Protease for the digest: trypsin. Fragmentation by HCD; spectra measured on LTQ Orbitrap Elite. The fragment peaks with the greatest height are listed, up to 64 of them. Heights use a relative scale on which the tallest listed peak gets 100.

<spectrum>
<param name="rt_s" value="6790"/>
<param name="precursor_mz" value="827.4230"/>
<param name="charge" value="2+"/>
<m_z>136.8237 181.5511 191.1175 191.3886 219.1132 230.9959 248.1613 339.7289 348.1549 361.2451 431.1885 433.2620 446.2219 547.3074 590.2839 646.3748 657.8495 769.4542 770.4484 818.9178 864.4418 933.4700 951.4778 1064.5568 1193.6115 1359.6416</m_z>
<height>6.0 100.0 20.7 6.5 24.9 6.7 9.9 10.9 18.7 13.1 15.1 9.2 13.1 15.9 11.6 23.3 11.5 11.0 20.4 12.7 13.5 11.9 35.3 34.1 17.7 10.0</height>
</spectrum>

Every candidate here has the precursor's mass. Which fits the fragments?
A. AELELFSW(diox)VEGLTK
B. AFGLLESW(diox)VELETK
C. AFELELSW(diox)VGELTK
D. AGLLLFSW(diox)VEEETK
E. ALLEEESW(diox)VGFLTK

C
Series b and y, matched ions: 6 for A, 2 for B, 11 for C, 1 for D and 2 for E.

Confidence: fairly high, 90%
Ion assignments: 248.16: y2, 361.25: y3, 547.31: y5, 646.37: y6, 864.44: y7, 951.48: y8, 1064.56: y9, 1193.61: y10, 219.11: b2, 348.15: b3, 590.28: b5, 933.47: y8-H2O, 191.12: a2, 818.92: precursor-NH3++